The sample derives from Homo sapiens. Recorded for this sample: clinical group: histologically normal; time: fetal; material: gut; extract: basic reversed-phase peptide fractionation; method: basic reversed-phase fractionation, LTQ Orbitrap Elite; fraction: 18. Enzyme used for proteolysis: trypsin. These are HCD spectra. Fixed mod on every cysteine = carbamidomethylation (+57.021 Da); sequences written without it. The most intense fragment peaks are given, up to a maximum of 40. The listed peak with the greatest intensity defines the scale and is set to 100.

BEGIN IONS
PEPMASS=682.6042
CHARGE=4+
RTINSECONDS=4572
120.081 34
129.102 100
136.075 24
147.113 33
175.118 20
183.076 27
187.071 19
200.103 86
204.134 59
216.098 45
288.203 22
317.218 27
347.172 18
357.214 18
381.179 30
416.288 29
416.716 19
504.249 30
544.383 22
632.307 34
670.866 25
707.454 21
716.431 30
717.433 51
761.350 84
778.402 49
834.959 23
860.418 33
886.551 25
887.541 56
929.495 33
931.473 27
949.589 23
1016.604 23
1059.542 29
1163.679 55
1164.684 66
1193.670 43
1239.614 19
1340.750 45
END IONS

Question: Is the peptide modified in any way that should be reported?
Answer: Yes; oxidation on M4.

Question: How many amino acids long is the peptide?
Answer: Residue count: 23.

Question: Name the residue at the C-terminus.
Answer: Residue: lysine (K).

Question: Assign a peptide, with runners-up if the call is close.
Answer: KEVM[Oxidation]QEVAQLSQFDEELYKVIGK
Match probability: 99%

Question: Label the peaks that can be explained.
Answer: 120.08 -> imm(F) | 129.10 -> y1-H2O | 136.08 -> imm(Y) | 147.11 -> y1 | 200.10 -> AQ internal | 204.13 -> y2 | 216.10 -> SQ internal | 317.22 -> y3 | 357.21 -> b3 | 381.18 -> b6 2+ | 416.29 -> y4 | 504.25 -> b4 | 544.38 -> y5 | 632.31 -> b5 | 670.87 -> y11 2+ | 761.35 -> b6 | 778.40 -> y13 2+ | 860.42 -> b7